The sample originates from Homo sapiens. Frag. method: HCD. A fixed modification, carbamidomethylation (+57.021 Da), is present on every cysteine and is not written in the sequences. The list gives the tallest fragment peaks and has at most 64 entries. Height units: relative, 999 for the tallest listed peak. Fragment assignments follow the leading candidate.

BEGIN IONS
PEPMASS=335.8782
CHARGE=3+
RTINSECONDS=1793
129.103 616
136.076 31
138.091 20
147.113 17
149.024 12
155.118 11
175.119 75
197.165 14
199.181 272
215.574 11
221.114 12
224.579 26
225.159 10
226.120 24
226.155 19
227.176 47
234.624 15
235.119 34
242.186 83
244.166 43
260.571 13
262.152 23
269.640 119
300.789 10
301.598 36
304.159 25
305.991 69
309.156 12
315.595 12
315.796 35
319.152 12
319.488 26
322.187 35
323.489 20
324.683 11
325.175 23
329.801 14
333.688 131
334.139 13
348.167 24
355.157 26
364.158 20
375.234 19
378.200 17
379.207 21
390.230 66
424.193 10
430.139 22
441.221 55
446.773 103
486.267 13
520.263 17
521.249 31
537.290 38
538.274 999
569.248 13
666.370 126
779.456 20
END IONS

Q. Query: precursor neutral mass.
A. Neutral mass = 3 × (m/z − 1.00728) = 1004.613 Da.

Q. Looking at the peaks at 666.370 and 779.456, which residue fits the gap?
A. The difference is 113.086, which corresponds to leucine or isoleucine (L/I), residue mass 113.084.

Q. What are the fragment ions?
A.
175.119,y1
304.159,y2
441.221,y3
221.114,y3^2+
538.274,y4
269.640,y4^2+
666.370,y5
333.688,y5^2+
779.456,y6
390.230,y6^2+
446.773,y7^2+
227.176,b2
424.193,y3-17
520.263,y4-18
521.249,y4-17
325.175,y5-17^2+
199.181,a2
226.155,int(KP)
235.119,int(PH)
242.186,int(LK)

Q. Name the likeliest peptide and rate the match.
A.
1. LLLKPHQ(+0.98)R, probability 90%
2. LLIKPHQ(+0.98)R, probability 5%
These differ only by I and L, which have the same mass.

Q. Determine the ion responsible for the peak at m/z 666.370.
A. m/z 666.370 is y5: the last 5 residues (KPHQR), charge 1+.

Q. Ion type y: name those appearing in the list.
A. y1, y2, y3, y4, y5, y6 and y7.

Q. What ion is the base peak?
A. That peak, m/z 538.274, is y4: the last 4 residues (PHQR), charge 1+.

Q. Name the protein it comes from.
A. Serine/threonine-protein kinase PLK1 (PLK1, P53350), residues 88 to 95; number of other genes with the same peptide: 1.